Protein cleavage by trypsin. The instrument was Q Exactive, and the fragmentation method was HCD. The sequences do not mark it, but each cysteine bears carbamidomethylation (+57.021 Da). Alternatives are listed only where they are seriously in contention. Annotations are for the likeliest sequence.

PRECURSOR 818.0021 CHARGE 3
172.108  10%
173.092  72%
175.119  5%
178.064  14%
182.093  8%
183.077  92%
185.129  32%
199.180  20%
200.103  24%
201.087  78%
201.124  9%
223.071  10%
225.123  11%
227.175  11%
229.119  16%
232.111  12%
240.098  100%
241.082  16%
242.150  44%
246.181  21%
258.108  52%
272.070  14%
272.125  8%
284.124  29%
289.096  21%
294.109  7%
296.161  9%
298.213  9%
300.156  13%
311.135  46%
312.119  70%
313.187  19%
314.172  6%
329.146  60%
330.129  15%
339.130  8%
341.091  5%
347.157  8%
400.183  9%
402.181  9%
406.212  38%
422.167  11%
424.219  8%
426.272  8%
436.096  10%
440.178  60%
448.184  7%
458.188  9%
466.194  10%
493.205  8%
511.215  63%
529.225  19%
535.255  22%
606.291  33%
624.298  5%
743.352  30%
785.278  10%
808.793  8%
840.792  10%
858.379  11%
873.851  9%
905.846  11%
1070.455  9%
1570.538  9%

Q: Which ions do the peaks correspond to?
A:
- 246.181: y_2
- 406.212: y_3
- 535.255: y_4
- 606.291: y_5
- 743.352: y_6
- 858.379: y_7
- 785.278: y_12 2+
- 905.846: y_14 2+
- 201.087: b_2
- 330.129: b_3
- 458.188: b_4
- 529.225: b_5
- 1070.455: y_9-CH4SO
- 840.792: y_13-NH3 2+
- 873.851: y_14-CH4SO 2+
- 183.077: b_2-H2O
- 312.119: b_3-H2O
- 440.178: b_4-H2O
- 511.215: b_5-H2O
- 624.298: b_6-H2O
- 173.092: a_2
- 172.108: int QA-CO
- 185.129: int AL
- 199.180: int LL-CO
- 200.103: int QA
- 227.175: int LL
- 240.098: int EQ-H2O
- 242.150: int LQ
- 258.108: int EQ
- 289.096: int QC
- 298.213: int ALL
- 311.135: int AEQ-H2O
- 313.187: int QAL
- 329.146: int AEQ
- 400.183: int AEQA
- 402.181: int LQC
- 426.272: int QALL
- 436.096: int CCD

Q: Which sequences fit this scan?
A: {"EAEQALLQCCDM[+15.9949]EDHAECVK": "99%"}

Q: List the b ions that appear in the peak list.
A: b2, b3, b4 and b5.

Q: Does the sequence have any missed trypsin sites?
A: It has none.

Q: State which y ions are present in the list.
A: y2, y3, y4, y5, y6, y7, y12 and y14.